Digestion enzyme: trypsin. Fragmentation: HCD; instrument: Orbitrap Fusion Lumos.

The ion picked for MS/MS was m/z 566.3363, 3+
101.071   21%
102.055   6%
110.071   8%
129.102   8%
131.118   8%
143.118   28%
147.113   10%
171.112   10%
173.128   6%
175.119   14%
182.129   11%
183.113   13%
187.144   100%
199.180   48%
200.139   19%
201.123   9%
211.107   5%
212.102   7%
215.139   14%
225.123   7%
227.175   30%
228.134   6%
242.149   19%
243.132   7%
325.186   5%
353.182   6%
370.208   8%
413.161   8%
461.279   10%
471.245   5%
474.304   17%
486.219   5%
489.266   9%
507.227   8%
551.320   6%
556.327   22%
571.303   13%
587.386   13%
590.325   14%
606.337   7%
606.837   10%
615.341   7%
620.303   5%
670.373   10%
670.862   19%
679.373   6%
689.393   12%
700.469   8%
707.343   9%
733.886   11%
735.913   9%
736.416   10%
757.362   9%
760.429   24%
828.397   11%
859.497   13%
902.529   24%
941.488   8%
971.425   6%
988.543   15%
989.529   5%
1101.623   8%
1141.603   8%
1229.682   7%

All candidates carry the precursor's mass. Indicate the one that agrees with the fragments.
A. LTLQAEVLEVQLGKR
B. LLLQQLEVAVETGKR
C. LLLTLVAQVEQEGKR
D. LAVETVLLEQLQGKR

It's B: LLLQQLEVAVETGKR. Matched b and y ions: 2 for A, 14 for B, 4 for C and 1 for D.

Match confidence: 0.99
Matched peaks:
101.071 Imm-Q
102.055 Imm-E
175.119 y1
199.180 a2
227.175 b2
370.208 LQQ internal
461.279 y4
551.320 y10^2
590.325 y5
606.337 y11-H2O^2
606.837 y11-NH3^2
615.341 y11^2
670.373 y12-H2O^2
670.862 y12-NH3^2
679.373 y12^2
689.393 y6
735.913 y13^2
736.416 y13^2 13C
760.429 y7
859.497 y8
988.543 y9
1101.623 y10
1229.682 y11
Further peaks fit a co-eluting peptide: TIQTISLLAHLAC(+57.02)EK, 3+, precursor 566.65. Ions: y1 147.113, b2 215.139, y5 620.303, y6 757.362, y7 828.397, y8 941.488, y10 1141.603